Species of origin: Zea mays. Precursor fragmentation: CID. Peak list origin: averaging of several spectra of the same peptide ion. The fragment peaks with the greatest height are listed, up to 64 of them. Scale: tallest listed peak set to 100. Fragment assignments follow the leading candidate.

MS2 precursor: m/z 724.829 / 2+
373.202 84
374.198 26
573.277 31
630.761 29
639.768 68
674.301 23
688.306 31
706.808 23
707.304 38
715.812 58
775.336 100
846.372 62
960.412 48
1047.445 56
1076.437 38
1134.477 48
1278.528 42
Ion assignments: 373.20 -> y3 +PEK, 573.28 -> y5 +AE, 688.31 -> y6 +D, 775.34 -> y7 +S, 846.37 -> y8 +A, 960.41 -> y9 +N, 1047.45 -> y10 +S, 1134.48 -> y11 +S, 1278.53 -> y13 +GS, 639.77 -> y13++, 674.30 -> b8, 1076.44 -> b12, 630.76 -> y13-H2O++, 715.81 -> p-H2O++
Rank 1: GIGSSSNASDAEPEK
Posterior probability: 99%
PTMs: none; Formula: C57H93N17O27; Monoisotopic mass: 1447.6427 Da; Intensity explained: 89%; Order not fixed by the main ion series: G1-I2, G3-S4, A11-E12, P13-K15